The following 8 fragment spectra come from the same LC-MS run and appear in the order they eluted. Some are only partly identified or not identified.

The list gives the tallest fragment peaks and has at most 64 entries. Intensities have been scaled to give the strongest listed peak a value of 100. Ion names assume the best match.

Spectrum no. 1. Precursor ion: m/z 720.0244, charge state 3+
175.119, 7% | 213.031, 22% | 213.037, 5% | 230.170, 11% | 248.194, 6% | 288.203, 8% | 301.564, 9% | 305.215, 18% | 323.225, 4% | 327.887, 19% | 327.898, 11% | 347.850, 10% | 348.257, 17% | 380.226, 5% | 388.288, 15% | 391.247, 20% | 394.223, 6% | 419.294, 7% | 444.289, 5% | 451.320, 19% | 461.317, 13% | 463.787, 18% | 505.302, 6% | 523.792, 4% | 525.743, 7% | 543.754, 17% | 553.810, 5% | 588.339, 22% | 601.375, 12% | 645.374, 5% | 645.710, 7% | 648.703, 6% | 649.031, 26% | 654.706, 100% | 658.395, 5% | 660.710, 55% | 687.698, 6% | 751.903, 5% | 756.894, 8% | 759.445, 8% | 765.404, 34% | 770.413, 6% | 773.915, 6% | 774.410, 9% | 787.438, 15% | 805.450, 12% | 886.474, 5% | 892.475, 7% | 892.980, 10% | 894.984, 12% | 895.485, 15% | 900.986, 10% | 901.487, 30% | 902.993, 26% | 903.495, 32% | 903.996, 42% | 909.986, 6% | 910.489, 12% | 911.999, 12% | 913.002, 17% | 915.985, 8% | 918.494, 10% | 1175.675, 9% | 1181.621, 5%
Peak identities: y1 +K[+304.2071] (451.320), y4++ +SSR (391.247), y6++ +VE (505.302), b1 +[+304.2071]-R (461.317), y8-H3PO4 (1175.675), y8-H3PO4++ (588.339), b3-H3PO4 (601.375), b4-H3PO4 (658.395), b5-H3PO4 (787.438), b5-H3PO4++ (394.223), whole tag (305.215)
Likeliest peptide: [+304.2071]-RAS[+79.9663]GEPS[+79.9663]VESSRK[+304.2071], 85%; something else, 15%
Formula: C71[13C]14H148N22[15N]4O34P2
Calculated monoisotopic mass: 2157.0478 Da
Precursor error: +1.7 ppm
Organism: Mus musculus
Precursor neutral mass: 2157.051 Da

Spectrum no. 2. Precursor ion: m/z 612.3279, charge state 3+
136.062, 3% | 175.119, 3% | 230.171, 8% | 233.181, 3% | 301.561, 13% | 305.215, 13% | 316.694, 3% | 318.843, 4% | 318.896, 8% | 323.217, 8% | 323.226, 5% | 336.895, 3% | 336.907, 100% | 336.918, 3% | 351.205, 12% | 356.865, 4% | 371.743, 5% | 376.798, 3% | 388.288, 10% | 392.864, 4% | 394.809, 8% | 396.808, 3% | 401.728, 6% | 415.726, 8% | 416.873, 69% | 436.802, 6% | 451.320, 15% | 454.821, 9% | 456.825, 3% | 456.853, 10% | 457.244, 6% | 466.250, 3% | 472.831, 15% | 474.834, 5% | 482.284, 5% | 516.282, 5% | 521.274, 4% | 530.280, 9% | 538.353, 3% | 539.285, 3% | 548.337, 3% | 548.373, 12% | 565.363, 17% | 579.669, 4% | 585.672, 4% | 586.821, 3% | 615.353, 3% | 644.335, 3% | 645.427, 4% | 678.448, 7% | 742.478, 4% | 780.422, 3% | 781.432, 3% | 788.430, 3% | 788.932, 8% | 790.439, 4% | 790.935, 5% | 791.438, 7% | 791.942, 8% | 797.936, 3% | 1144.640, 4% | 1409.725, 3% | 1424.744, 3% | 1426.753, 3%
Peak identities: y1 +K[+304.2071] (451.320), y2 +N (565.363), y3 +L (678.448), b3++ +[+304.2071]-RNG (316.694), y2-NH3 (548.337), b3-NH3 (615.353), b4-H3PO4++ (351.205), b5-H3PO4++ (415.726), b6-H3PO4++ (466.250), b7-H3PO4++ (530.280), b8-H3PO4++ (586.821), p-H3PO4+++ (579.669), whole tag (305.215)
Likeliest peptide: [+304.2071]-RNGS[+79.9663]ETQLNK[+304.2071], 99%
Formula: C61[13C]14H130N19[15N]4O27P
Calculated monoisotopic mass: 1833.9595 Da
Precursor error: +1.3 ppm
Organism: Mus musculus
Precursor neutral mass: 1833.962 Da

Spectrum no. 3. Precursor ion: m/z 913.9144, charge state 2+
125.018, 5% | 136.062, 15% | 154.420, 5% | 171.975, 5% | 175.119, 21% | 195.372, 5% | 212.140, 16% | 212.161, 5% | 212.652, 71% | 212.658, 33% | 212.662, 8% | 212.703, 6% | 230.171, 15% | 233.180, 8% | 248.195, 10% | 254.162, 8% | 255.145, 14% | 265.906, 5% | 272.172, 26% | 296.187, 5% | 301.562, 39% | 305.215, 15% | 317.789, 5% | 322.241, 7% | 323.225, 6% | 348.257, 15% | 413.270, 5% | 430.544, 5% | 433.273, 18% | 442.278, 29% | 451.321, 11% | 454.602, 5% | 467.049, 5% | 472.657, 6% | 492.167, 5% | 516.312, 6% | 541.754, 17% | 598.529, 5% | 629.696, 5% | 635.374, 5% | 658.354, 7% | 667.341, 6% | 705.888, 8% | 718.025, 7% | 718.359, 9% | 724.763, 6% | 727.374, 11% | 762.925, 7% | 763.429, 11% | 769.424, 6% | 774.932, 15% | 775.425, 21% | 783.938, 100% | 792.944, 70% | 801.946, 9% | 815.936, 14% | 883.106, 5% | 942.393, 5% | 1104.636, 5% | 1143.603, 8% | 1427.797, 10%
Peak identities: y1 +R (175.119), y2 +P (272.172), y4 +GI (442.278), y6 +SE (658.354), b1 +[+304.2071]-Q (433.273), y2-H2O (254.162), y2-NH3 (255.145), y7-H3PO4 (727.374), b2-CH4SO (516.312), whole tag (305.215)
Likeliest peptide: [+304.2071]-QM[+15.9949]S[+79.9663]VRS[+79.9663]SEGIPR, 80%; [+304.2071]-QM[+15.9949]S[+79.9663]VRSS[+79.9663]EGIPR, 5%; something else, 15%
These differ only in where the modification sits.
Organism: Mus musculus
Precursor neutral mass: 1825.814 Da

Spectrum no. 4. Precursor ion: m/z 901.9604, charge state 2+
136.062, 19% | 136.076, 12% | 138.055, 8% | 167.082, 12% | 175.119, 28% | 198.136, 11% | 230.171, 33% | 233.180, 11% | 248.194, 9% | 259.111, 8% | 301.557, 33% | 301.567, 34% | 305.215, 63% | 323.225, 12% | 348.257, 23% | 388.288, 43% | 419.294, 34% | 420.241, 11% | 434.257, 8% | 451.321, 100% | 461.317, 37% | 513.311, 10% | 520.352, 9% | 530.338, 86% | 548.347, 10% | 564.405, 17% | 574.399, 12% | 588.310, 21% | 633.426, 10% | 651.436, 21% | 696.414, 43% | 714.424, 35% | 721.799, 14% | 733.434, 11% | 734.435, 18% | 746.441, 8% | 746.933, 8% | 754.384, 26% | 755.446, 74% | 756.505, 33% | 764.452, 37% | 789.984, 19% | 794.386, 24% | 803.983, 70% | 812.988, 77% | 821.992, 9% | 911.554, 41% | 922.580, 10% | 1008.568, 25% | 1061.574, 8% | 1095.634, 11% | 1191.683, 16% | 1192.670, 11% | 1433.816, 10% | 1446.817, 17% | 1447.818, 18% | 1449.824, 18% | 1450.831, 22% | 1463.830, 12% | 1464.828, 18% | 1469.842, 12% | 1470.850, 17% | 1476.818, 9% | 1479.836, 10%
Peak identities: y1 +K[+304.2071] (451.321), y2 +L (564.405), y3 +S (651.436), y5 +PY (911.554), y7++ +PS[+79.9663] (588.310), b1 +[+304.2071]-R (461.317), y3-H2O (633.426), b2-H3PO4 (530.338), b4-H3PO4 (794.386), Imm-Y (136.076), whole tag (305.215)
Likeliest peptide: [+304.2071]-RS[+79.9663]PS[+79.9663]PYSLK[+304.2071], 85%; [+304.2071]-RSPS[+79.9663]PY[+79.9663]SLK[+304.2071], 5%
These differ only in where the modification sits.
Formula: C62[13C]14H127N15[15N]4O26P2
Calculated monoisotopic mass: 1801.9026 Da
Precursor error: +2.0 ppm
Organism: Mus musculus
Precursor neutral mass: 1801.906 Da

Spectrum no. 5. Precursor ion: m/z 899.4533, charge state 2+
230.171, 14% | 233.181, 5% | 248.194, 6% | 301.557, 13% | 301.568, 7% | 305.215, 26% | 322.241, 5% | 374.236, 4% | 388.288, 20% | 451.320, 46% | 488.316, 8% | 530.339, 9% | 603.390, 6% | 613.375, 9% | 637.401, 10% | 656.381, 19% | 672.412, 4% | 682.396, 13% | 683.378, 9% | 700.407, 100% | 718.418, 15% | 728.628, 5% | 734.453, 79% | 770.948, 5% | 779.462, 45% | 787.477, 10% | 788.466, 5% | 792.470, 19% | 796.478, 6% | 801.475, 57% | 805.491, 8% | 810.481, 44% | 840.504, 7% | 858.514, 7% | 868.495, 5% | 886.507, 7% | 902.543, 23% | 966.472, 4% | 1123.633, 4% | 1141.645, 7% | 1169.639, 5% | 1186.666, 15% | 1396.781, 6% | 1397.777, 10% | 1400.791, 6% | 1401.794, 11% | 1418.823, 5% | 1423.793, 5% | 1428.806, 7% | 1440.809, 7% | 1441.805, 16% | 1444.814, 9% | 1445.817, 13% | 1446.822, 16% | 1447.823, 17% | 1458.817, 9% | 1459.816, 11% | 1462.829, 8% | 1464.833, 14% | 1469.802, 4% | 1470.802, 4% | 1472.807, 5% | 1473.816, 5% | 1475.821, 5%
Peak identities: y1 +K[+304.2071] (451.320), y2 +W (637.401), y3 +P (734.453), y4 +A (805.491), y5 +P (902.543), y4-H2O (787.477), y4-NH3 (788.466), b2-H3PO4 (530.339), b6-H3PO4 (966.472), whole tag (305.215)
Likeliest peptide: [+304.2071]-S[+79.9663]RTS[+79.9663]PAPWK[+304.2071], 55%; [+304.2071]-S[+79.9663]RT[+79.9663]SPAPWK[+304.2071], 30%; [+304.2071]-SRT[+79.9663]S[+79.9663]PAPWK[+304.2071], 10%
These differ only in where the modification sits.
Organism: Mus musculus
Precursor neutral mass: 1796.892 Da

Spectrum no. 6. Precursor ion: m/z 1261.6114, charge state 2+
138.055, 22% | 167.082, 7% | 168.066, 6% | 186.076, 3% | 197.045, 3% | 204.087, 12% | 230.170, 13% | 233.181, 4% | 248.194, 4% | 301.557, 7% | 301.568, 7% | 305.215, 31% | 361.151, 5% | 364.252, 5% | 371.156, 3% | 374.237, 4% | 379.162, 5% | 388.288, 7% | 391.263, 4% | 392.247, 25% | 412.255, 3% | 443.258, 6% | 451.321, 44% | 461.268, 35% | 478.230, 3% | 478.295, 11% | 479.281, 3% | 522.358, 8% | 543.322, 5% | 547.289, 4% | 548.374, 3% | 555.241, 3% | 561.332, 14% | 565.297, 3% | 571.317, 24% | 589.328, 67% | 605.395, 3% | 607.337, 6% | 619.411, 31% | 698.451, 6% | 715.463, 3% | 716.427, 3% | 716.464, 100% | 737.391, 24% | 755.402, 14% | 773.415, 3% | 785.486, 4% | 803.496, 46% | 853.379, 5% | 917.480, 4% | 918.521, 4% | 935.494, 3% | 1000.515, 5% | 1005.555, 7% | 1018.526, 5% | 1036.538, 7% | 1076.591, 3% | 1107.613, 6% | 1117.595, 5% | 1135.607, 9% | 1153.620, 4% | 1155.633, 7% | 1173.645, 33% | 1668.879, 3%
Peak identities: y1 +K[+304.2071] (451.321), y2 +A (522.358), y3 +P (619.411), y4 +P (716.464), y5 +S (803.496), y6 +D (918.521), y7 +S (1005.555), y8 +A (1076.591), y9 +P (1173.645), b1 +[+304.2071]-S (392.247), b2 +S (479.281), b3 +Q (607.337), y4-H2O (698.451), y5-H2O (785.486), y9-H2O (1155.633), b2-H2O (461.268), b3-H2O (589.328), b5-H3PO4 (773.415), b5-H2O (853.379), a1 (364.252), int(PASD) (371.156), int(PASDSP) (555.241), whole tag (305.215)
Likeliest peptide: [+304.2071]-SSQPS[+79.9663]PTT[+79.9663]VPASDSPPAK[+304.2071], 70%; [+304.2071]-SSQPS[+79.9663]PT[+79.9663]TVPASDSPPAK[+304.2071], 25%
These differ only in where the modification sits.
Organism: Mus musculus
Precursor neutral mass: 2521.208 Da

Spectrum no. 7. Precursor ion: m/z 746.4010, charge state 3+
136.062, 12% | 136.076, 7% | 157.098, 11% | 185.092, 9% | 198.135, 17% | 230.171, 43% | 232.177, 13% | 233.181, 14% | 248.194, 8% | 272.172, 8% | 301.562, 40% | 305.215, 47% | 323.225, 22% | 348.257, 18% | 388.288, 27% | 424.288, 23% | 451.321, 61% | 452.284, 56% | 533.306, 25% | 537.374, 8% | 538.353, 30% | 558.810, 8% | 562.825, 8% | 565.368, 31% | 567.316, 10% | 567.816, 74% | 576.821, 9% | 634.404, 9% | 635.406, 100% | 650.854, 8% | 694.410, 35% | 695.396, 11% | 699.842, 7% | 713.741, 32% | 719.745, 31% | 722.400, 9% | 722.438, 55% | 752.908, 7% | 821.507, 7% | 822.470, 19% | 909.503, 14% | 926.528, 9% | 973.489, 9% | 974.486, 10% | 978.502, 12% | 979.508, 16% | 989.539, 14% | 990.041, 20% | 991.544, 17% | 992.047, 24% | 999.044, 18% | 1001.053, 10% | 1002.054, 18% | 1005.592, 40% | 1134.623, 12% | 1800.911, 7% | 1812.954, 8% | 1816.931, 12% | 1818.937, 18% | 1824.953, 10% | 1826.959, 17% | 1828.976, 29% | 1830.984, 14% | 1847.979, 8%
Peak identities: y1 +K[+304.2071] (451.321), y2 +S (538.353), y3 +P (635.406), y4 +S (722.438), y5 +V (821.507), y7 +PS (1005.592), b1 +[+304.2071]-F (452.284), b2 +L (565.368), b3 +E (694.410), b4 +Q (822.470), b5 +S (909.503), b6++ +R (533.306), b7-H3PO4 (1134.623), b7-H3PO4++ (567.816), b9-H2O++ (699.842), b11-H3PO4++ (752.908), a1 (424.288), a2 (537.374), p-H3PO4+++ (713.741), int(PS-CO) (157.098), int(PS) (185.092), whole tag (305.215)
Likeliest peptide: [+304.2071]-FLEQSRS[+79.9663]PSVSPSK[+304.2071], 99%
Formula: C83[13C]14H160N21[15N]4O32P
Calculated monoisotopic mass: 2236.1750 Da
Precursor error: +2.8 ppm
Organism: Mus musculus
Precursor neutral mass: 2236.181 Da

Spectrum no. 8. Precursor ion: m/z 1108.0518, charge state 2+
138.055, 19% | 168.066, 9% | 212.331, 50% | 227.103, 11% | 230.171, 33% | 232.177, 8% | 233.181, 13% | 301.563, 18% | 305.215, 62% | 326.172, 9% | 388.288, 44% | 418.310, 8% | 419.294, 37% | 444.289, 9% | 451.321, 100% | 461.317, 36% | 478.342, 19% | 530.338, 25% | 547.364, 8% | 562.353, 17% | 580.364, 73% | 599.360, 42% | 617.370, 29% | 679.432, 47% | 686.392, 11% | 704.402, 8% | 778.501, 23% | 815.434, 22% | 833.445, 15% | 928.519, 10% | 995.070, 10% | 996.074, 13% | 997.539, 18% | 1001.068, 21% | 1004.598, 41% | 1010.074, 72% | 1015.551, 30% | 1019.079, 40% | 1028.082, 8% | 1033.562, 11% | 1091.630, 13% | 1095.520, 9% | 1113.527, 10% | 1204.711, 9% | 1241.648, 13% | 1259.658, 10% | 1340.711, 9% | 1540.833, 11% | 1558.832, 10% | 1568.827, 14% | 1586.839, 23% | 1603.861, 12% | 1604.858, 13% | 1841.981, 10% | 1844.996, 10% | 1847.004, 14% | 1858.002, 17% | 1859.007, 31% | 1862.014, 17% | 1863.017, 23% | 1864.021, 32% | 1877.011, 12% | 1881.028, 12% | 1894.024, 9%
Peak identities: y1 +K[+304.2071] (451.321), y2 +E (580.364), y3 +V (679.432), y4 +V (778.501), y6 +PE (1004.598), b1 +[+304.2071]-R (461.317), y2-H2O (562.353), b2-H2O (530.338), b3-H3PO4 (617.370), b4-H3PO4 (704.402), b5-H3PO4 (833.445), b7-H3PO4 (1113.527), int(PEV) (326.172), whole tag (305.215)
Likeliest peptide: [+304.2071]-RSS[+79.9663]SELS[+79.9663]PEVVEK[+304.2071], 30%; [+304.2071]-RSSS[+79.9663]ELS[+79.9663]PEVVEK[+304.2071], 25%; [+304.2071]-RS[+79.9663]SSELS[+79.9663]PEVVEK[+304.2071], 25%; [+304.2071]-RSS[+79.9663]S[+79.9663]ELSPEVVEK[+304.2071], 10%
These differ only in where the modification sits.
Organism: Mus musculus
Precursor neutral mass: 2214.089 Da

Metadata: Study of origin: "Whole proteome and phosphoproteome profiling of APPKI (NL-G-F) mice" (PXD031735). Species sampled: Mus musculus. The peptides result from digestion with trypsin. Mass spectrometer Q Exactive HF, fragmentation HCD.